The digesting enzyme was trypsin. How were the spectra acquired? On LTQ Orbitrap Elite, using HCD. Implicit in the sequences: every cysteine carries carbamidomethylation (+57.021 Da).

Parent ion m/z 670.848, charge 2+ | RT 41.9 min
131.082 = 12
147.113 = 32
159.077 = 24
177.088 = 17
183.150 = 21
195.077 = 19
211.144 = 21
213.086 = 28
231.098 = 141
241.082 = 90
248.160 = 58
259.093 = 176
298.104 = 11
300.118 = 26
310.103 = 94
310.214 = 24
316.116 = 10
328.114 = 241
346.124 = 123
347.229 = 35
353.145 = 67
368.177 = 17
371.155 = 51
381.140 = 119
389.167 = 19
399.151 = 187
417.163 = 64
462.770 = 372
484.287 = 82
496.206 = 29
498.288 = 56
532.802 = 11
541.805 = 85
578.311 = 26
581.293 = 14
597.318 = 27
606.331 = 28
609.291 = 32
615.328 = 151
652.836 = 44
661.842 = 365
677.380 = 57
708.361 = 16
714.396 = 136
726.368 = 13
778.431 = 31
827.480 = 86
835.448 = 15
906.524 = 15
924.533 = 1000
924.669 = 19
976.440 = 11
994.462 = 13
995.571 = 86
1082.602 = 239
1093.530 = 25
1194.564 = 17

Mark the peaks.
mz,ion
147.113,y1
248.160,y2
347.229,y3
484.287,y4
615.328,y5
714.396,y6
827.480,y7
924.533,y8
462.770,y8(2+)
995.571,y9
498.288,y9(2+)
1082.602,y10
541.805,y10(2+)
606.331,y11(2+)
259.093,b2
346.124,b3
417.163,b4
726.368,b7
994.462,b9
1093.530,b10
597.318,y5-H2O
906.524,y8-H2O
532.802,y10-H2O(2+)
241.082,b2-H2O
328.114,b3-H2O
399.151,b4-H2O
496.206,b5-H2O
609.291,b6-H2O
708.361,b7-H2O
231.098,a2
389.167,a4
661.842,p-H2O(2+)
131.082,internal-SA-CO
159.077,internal-SA
183.150,internal-PL-CO
211.144,internal-PL
310.214,internal-PLV
368.177,internal-VMH
578.311,internal-PLVMH
677.380,internal-PLVMHV

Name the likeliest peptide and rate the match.
EESAPLVMHVTK
Assignment confidence: 99%

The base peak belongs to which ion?
Peak m/z 924.533 -> y8: the last 8 residues (PLVMHVTK), charge 1+.

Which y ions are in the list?
y1, y2, y3, y4, y5, y6, y7, y8, y9, y10 and y11.

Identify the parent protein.
Pre-mRNA-splicing factor cwf10 (cwf10, O94316), residues 483 to 494.